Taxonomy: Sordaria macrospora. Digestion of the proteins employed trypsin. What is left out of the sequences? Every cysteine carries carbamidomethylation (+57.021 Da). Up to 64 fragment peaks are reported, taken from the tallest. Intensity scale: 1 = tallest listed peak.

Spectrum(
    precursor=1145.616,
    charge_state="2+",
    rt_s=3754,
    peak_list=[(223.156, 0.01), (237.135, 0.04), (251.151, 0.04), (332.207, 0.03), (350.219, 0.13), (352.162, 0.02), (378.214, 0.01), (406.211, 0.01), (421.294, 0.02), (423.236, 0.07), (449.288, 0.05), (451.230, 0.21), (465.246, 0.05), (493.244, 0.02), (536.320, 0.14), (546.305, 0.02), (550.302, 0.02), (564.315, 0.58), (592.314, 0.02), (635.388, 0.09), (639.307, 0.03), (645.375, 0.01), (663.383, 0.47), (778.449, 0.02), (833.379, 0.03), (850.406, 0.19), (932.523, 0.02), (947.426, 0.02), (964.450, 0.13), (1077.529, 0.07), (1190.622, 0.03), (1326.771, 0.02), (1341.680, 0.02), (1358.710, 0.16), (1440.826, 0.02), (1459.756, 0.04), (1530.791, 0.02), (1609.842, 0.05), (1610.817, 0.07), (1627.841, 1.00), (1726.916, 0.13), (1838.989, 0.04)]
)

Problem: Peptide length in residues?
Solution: 22 residues in total.

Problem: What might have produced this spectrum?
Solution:
- VDVHLVPATPAIINPNGGTNYK (confidence 99%)

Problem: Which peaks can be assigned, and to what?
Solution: 223.16: int. HL-CO | 237.14: int. VH | 251.15: int. HL | 350.22: int. VHL | 352.16: int. DVH | 406.21: y3-H2O | 423.24: a4 | 449.29: int. VHLV | 451.23: b4 | 465.25: int. DVHL | 536.32: a5 | 546.31: b5-H2O | 564.32: b5 | 635.39: a6 | 639.31: y6 | 645.38: b6-H2O | 663.38: b6 | 833.38: y8-NH3 | 850.41: y8 | 932.52: b9 | 947.43: y9-NH3 | 964.45: y9 | 1077.53: y10 | 1190.62: y11 | 1326.77: b13 | 1341.68: y13-NH3 | 1358.71: y13 | 1440.83: b14 | 1459.76: y14 | 1530.79: y15 | 1609.84: y16-H2O | 1610.82: y16-NH3 | 1627.84: y16 | 1726.92: y17

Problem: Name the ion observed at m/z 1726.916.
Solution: Assignment for m/z 1726.916: y17, i.e. the last 17 residues (VPATPAIINPNGGTNYK), charge 1+.

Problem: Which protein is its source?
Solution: SMP-30/Gluconolactonase/LRE-like region domain-containing protein (SMACR_06848, A0A8S8ZPJ0), residues 152 to 173.